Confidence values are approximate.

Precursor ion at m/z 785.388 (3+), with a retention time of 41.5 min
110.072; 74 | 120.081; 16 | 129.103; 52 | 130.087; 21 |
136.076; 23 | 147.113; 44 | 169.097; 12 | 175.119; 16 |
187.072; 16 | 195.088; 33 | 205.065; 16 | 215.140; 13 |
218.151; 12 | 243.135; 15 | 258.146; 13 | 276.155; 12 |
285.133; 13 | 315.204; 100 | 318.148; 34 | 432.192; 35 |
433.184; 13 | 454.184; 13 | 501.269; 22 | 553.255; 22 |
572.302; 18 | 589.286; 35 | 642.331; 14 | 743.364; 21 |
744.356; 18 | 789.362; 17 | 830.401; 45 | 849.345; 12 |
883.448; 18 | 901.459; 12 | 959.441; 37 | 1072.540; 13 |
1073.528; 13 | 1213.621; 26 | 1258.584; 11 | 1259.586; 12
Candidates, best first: {"HGAGMVPYVLLRPSDGDPTDEK": "highly likely, 90%"}
Formula: C102H160N28O34S
Theoretical neutral mass: 2353.1372 Da
Bonds covered: 6 of 21
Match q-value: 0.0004
Precursor neutral mass: 2353.142 Da
Residues the ladder does not order: H1-G2, A3-M5, P7-D17, P18-D20
Fragment assignments:
110.07 → immonium H
129.10 → y_1-H2O
130.09 → y_1-NH3
136.08 → immonium Y
147.11 → y_1
195.09 → b_2
258.15 → y_2-H2O
276.16 → y_2
454.18 → b_5
553.26 → b_6
589.29 → y_5
883.45 → b_17++
901.46 → y_16++

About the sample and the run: Organism of origin: Triticum aestivum. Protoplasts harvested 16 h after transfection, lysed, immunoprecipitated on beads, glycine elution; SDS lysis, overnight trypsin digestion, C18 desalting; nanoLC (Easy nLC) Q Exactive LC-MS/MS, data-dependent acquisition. Proteins were cut into peptides with trypsin. How were the ions fragmented? By HCD.